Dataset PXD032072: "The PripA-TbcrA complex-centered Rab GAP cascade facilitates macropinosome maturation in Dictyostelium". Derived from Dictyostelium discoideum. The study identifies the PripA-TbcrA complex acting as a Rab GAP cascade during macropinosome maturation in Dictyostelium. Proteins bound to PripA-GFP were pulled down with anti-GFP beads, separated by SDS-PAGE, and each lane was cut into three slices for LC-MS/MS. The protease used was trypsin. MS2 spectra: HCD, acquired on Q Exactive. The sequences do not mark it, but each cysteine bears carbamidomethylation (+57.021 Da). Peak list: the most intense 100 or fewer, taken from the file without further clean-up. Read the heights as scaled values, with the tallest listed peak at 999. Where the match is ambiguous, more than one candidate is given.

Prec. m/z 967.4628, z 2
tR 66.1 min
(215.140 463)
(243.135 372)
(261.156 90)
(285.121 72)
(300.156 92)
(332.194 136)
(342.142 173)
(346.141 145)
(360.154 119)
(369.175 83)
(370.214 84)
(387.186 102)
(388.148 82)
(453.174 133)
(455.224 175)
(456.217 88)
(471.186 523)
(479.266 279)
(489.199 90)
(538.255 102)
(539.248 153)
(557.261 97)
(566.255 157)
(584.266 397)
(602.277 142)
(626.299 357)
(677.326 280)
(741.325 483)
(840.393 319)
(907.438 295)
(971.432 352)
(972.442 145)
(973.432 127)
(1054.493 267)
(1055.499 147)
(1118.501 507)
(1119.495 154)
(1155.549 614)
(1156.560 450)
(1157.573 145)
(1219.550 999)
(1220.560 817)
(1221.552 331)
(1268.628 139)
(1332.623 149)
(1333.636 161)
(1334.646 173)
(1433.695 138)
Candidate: IEGSNTITFMVDM[+15.9949]FANK
Certainty: 0.99
Modified residues: oxidation on M13 | Monoisotopic mass: 1932.8961 Da | Share of listed intensity explained: 77% | Bond coverage: 14 of 16 | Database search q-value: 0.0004 | Observed mass: 1932.911 Da | Order not fixed by the main ion series: I1-E2, N16-K17
Ion assignments: 215.14: a2 | 243.14: b2 | 261.16: y2 | 300.16: b3 | 332.19: y3 | 346.14: internal MVD | 360.15: internal GSNT | 369.18: b4-H2O | 387.19: b4 | 388.15: internal EGSN | 479.27: y4 | 584.27: b6-H2O | 602.28: b6 | 626.30: y5 | 677.33: y6-CH4SO | 741.33: y6 | 840.39: y7 | 907.44: y8-CH4SO | 971.43: y8 | 972.44: y8 iso1 | 1118.50: y9 | 1119.50: y9 iso1 | 1155.55: y10-CH4SO | 1156.56: y10-CH4SO iso1 | 1157.57: y10-CH4SO iso2 | 1219.55: y10 | 1220.56: y10 iso1 | 1268.63: y11-CH4SO | 1332.62: y11 | 1333.64: y11 iso1 | 1334.65: y11 iso2 | 1433.70: y12